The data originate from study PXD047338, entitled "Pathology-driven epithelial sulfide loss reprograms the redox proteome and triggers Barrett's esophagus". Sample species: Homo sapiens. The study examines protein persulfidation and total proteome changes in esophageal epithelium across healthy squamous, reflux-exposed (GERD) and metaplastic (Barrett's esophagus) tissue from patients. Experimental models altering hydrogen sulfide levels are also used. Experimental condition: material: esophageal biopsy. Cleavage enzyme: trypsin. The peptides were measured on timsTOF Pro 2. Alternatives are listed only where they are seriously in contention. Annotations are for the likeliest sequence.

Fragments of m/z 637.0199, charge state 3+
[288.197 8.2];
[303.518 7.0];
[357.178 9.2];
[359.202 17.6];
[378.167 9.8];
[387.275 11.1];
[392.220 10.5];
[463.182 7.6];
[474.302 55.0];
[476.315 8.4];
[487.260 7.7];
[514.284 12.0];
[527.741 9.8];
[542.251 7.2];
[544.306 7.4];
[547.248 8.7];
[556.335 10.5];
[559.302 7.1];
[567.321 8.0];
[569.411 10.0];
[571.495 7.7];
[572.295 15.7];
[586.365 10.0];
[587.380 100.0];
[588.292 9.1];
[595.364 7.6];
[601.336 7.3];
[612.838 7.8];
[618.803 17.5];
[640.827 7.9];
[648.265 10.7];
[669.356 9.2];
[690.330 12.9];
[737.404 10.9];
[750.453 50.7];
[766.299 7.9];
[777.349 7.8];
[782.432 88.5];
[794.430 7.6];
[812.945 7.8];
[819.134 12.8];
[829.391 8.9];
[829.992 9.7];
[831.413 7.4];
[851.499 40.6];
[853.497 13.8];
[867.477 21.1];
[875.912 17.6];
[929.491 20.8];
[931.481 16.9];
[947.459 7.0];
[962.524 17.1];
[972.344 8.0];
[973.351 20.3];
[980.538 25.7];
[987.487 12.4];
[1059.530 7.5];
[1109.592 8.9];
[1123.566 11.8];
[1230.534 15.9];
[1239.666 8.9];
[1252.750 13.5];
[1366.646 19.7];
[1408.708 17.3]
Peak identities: y3 at 387.275; y4 at 474.302; y5 at 587.380; y6 at 750.453; y7 at 851.499; y8 at 980.538; b5 at 572.295; b6 at 669.356; b7 at 782.432; b8 at 929.491; y8-H2O at 962.524; y9-H2O at 1109.592; a5 at 544.306; internal-NLE at 357.178; internal-FET at 378.167
Assignment: SKNLEPLFETYLSVLR
Confidence: 99%
Runners-up: -
Error: +1.2 ppm
Explained intensity: 47%
From protein: Keratin, type II cytoskeletal 4 (KRT4, P19013)
Residues: 181-196
Organism: Homo sapiens
Observed mass: 1908.038 Da
Peptide ends: one end was not made by the enzyme
Order not fixed by the main ion series: S1-E5, V14-R16